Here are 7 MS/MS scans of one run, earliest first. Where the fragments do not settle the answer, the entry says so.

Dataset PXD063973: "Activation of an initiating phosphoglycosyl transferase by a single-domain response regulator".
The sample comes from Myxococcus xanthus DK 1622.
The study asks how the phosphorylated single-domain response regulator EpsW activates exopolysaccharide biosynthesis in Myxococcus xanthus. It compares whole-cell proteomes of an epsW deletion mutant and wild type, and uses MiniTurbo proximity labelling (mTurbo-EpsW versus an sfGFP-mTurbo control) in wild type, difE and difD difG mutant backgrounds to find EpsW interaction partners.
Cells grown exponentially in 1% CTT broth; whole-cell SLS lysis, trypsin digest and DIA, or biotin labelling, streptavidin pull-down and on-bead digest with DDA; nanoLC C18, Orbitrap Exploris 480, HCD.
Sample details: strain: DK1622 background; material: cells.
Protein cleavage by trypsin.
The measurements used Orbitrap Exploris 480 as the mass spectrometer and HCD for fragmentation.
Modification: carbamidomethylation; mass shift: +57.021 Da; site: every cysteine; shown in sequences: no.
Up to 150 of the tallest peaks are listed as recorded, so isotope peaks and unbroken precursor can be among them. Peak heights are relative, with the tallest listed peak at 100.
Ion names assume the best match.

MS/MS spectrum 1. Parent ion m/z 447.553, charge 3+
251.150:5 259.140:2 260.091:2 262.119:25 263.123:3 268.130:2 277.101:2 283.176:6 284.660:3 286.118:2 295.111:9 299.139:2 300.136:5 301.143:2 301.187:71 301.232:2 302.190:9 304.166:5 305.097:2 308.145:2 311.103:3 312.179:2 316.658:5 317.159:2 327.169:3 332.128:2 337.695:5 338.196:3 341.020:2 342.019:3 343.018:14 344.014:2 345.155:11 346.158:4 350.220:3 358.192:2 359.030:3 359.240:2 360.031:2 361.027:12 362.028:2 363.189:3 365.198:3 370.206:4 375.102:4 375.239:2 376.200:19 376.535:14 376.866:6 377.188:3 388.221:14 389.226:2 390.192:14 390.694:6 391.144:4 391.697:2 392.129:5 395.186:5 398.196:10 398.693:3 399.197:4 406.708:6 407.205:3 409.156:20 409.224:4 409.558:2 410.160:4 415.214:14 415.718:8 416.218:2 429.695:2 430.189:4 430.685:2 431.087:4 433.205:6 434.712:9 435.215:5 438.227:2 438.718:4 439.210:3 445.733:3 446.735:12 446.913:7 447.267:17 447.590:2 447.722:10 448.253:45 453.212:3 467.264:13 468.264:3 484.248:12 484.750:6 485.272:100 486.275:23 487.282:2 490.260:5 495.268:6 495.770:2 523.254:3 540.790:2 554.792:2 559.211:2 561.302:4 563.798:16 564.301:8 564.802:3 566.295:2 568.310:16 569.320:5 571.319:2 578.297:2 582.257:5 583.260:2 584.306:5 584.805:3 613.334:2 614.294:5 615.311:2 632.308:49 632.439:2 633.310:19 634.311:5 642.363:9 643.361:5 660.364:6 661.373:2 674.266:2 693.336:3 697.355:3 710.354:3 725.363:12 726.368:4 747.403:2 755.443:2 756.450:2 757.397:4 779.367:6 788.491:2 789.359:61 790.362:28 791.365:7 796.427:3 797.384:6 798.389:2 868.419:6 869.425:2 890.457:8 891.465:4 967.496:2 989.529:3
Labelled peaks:
304.166 → y2+ +ER
582.257 → y4+ +DY
710.354 → y5+ +K
797.384 → y6+ +S
868.419 → y7+ +A
434.712 → y7++
967.496 → y8+ +V
484.248 → y8++
540.790 → y9++ +L
584.306 → y10++ +S
260.091 → b3+ +GDS
693.336 → y5-NH3+
779.367 → y6-H2O+
390.192 → y6-H2O++
390.694 → y6-H2O++ M+1
435.215 → y7++ M+1
484.750 → y8++ M+1
583.260 → y4+ M+1
584.805 → y10++ M+1
798.389 → y6+ M+1
869.425 → y7+ M+1
Peptide: GDSLVASKDYER isolated at M+1
Certainty: very likely, 90%
Mods: none | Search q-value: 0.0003 | From protein: FHA domain/TonB domain protein (MXAN_4867, Q1D2U8) | Taxon: Myxococcus xanthus

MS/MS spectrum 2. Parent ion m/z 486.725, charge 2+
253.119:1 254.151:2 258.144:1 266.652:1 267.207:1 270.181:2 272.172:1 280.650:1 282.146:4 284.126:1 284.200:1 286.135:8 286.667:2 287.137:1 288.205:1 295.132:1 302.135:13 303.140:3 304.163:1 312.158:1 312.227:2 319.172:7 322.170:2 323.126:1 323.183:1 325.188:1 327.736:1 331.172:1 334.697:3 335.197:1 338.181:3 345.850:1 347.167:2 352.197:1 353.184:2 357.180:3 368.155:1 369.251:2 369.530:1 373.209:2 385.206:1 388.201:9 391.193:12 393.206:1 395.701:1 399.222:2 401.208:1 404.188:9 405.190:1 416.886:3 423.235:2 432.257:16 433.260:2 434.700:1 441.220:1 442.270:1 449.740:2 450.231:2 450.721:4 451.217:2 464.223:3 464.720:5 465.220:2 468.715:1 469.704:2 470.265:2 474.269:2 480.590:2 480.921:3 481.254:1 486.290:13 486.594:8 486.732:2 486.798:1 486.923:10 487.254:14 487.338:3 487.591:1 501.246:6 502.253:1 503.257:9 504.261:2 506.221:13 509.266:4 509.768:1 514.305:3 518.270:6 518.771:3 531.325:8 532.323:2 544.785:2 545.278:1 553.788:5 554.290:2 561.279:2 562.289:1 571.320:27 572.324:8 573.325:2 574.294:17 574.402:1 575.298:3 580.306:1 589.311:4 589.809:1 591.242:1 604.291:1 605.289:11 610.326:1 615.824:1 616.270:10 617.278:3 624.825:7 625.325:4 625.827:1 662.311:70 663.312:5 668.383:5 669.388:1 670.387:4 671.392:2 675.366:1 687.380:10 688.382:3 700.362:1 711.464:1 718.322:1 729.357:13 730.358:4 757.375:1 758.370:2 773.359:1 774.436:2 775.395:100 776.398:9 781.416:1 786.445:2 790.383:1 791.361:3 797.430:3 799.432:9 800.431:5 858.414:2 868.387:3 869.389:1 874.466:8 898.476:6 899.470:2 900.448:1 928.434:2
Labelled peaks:
338.181 → y2+ +YR
501.246 → y3+ +Y
616.270 → y4+ +D
729.357 → y5+ +L
858.414 → y6+ +E
357.180 → b3+ +NEL
502.253 → y3+ M+1
617.278 → y4+ M+1
730.358 → y5+ M+1
Peptide: NELDYYR
Certainty: likely, 65%
Competing matches: none of these (long shot, 35%)

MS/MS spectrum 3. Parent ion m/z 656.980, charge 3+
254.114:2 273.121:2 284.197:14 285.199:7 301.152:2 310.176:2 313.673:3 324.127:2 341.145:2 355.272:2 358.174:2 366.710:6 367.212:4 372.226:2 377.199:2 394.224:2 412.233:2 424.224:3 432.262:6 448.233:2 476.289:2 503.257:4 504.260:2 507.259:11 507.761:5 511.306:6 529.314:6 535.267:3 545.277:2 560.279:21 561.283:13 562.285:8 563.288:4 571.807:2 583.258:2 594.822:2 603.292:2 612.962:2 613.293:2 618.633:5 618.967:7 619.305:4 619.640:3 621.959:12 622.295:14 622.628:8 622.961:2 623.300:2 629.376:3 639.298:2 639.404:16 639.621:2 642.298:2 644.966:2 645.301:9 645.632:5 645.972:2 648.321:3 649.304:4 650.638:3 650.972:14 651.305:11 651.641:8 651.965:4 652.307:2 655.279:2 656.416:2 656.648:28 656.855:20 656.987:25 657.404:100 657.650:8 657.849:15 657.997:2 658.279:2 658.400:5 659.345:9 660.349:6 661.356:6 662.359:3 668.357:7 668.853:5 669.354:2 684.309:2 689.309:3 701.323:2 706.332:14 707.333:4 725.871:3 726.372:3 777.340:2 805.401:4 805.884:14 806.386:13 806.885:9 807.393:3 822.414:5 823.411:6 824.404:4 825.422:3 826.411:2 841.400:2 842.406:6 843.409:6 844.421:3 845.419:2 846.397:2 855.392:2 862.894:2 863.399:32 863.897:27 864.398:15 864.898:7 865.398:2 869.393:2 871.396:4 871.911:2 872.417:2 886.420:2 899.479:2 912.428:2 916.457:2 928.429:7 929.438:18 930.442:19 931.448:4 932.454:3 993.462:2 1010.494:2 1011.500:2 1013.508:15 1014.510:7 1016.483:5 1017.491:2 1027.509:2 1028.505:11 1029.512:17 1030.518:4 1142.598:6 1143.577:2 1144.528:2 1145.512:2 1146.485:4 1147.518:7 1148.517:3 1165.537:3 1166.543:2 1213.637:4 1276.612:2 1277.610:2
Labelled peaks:
366.710 → y6++
424.224 → y7++ +D
594.822 → y10++ +VLE
668.357 → y11++ +F
725.871 → y12++ +D
805.884 → y13++ +C
863.399 → y14++ +D
618.633 → y15+++ +K
358.174 → b3+ +NKD
659.345 → y11-H2O++
341.145 → b3-NH3+
650.638 → prec-H2O+++
650.972 → prec-NH3+++
656.648 → prec+++
367.212 → y6++ M+1
618.967 → y15+++ M+1
619.305 → y15+++ M+2
619.640 → y15+++ M+3
651.305 → prec-NH3+++ M+1
651.641 → prec-NH3+++ M+2
656.987 → prec+++ M+1
726.372 → y12++ M+1
806.386 → y13++ M+1
806.885 → y13++ M+2
807.393 → y13++ M+3
863.897 → y14++ M+1
864.398 → y14++ M+2
864.898 → y14++ M+3
Peptide: NKDCDFVLEDQSVSRR isolated at M+1
Certainty: near certain, 99%
Mods: only the fixed ones | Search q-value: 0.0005 | From protein: FHA domain/tetratricopeptide repeat protein (MXAN_2520, Q1D9D4) | Taxon: Myxococcus xanthus

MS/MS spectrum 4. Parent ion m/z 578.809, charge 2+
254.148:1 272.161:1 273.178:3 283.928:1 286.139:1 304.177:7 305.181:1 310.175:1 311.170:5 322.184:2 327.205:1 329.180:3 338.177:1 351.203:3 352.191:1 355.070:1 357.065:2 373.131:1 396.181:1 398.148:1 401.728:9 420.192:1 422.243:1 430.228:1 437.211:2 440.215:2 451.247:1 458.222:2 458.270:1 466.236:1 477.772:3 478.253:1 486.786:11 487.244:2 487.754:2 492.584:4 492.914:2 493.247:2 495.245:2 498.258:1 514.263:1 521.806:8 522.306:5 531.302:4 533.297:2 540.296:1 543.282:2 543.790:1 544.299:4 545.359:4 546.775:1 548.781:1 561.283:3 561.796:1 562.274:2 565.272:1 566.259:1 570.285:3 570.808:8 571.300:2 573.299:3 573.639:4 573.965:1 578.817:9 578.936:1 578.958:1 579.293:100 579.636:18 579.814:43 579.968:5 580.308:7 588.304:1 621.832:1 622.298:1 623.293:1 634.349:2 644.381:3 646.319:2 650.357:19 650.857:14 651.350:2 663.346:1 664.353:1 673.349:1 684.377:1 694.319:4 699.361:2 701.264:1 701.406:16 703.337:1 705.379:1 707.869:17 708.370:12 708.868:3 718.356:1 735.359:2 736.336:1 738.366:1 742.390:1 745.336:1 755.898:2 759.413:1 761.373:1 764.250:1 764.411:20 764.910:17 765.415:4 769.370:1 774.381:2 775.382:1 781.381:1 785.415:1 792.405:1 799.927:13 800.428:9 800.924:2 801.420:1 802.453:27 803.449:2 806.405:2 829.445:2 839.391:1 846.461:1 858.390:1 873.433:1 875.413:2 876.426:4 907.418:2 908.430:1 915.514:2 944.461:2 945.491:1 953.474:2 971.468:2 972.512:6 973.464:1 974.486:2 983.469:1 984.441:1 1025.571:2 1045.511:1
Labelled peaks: -
Peptide: no peptide assigned

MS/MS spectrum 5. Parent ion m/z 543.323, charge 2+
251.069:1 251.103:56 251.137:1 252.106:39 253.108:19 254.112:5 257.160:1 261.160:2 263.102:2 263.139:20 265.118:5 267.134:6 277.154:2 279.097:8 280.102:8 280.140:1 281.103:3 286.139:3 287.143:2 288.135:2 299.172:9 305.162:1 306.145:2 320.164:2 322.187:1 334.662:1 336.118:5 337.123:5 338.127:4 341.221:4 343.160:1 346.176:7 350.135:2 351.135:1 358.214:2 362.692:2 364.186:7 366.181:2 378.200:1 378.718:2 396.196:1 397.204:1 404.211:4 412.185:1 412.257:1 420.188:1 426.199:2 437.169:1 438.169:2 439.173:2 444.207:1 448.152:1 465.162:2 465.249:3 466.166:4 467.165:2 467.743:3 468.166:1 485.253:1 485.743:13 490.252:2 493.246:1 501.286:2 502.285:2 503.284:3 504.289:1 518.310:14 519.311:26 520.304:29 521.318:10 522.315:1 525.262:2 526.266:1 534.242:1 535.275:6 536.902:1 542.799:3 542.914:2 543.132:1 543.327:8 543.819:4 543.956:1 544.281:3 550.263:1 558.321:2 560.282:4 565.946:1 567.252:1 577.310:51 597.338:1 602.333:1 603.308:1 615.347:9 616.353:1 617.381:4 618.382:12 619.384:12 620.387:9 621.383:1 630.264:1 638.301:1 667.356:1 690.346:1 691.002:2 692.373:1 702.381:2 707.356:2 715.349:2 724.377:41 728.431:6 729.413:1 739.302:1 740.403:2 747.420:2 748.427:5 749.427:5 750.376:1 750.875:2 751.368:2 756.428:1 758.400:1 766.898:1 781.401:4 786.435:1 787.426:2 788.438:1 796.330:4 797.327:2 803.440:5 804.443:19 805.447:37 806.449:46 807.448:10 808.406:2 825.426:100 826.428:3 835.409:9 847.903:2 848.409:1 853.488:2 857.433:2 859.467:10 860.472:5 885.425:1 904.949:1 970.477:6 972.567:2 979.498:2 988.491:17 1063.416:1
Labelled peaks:
558.321 → y6+
615.347 → y7+ +G
728.431 → y8+ +I
859.467 → y9+ +M
972.567 → y10+ +I
358.214 → b3+ +IIM
597.338 → y7-H2O+
299.172 → y7-H2O++
616.353 → y7+ M+1
860.472 → y9+ M+1
Peptide: IIMIGPTGVGK
Certainty: long shot, 30%
Competing matches: ILMIGPTGVGK (long shot, 15%); none of these (toss-up, 55%)
The sequence fits with Ile and with Leu.

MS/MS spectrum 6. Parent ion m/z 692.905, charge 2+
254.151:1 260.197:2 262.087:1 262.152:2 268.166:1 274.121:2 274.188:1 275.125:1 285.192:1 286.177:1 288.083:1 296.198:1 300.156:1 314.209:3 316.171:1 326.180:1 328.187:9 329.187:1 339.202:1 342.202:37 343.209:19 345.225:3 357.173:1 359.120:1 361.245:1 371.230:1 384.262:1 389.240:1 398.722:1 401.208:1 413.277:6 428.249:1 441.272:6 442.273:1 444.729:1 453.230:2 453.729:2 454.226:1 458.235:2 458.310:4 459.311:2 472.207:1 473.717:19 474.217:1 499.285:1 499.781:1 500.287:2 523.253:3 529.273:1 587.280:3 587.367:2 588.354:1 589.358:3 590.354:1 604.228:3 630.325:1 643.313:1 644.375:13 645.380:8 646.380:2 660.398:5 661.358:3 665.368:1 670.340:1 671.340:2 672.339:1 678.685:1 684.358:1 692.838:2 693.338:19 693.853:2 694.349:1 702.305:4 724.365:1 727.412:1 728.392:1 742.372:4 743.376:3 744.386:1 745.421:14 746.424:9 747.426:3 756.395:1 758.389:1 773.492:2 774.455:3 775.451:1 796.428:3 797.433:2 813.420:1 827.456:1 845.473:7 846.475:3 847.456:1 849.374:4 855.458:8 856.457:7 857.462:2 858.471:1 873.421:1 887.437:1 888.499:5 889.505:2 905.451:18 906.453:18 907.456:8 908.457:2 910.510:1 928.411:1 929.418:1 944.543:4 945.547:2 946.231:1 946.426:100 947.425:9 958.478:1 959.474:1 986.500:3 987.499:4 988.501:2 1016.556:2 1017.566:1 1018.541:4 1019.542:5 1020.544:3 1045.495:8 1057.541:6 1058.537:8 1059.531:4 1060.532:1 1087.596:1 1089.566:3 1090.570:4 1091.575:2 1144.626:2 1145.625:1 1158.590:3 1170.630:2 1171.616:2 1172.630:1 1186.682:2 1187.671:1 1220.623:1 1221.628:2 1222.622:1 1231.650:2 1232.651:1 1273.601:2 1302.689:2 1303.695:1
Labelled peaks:
260.197 → y2+ +IK
361.245 → y3+ +T
661.358 → y6+ +DNA
845.473 → y8+ +AL
944.543 → y9+ +V
1186.682 → y11+ +EL
328.187 → b3+ +VVE
441.272 → b4+ +L
827.456 → y8-H2O+
413.277 → a4+
329.187 → b3+ M+1
442.273 → b4+ M+1
846.475 → y8+ M+1
945.547 → y9+ M+1
Peptide: VVELVALDNATIK
Certainty: likely, 65%
Competing matches: none of these (long shot, 35%)

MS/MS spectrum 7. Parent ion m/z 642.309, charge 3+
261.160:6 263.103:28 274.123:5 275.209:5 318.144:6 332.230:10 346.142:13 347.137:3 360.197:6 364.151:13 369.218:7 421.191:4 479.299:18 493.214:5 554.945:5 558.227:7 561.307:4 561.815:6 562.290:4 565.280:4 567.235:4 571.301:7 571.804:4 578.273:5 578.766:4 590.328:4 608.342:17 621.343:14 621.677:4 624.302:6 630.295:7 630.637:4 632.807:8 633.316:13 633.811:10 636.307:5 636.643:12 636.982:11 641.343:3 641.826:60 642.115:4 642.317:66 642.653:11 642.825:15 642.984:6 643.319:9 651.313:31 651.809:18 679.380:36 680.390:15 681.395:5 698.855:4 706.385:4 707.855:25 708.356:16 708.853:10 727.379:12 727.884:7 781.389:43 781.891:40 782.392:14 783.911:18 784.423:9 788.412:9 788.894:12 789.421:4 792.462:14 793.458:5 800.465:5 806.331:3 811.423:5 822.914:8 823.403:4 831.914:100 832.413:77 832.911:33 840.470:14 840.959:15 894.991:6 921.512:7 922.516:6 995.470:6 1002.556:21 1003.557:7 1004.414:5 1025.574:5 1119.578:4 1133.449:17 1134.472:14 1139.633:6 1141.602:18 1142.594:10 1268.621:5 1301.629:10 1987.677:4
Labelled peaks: -
Peptide: unknown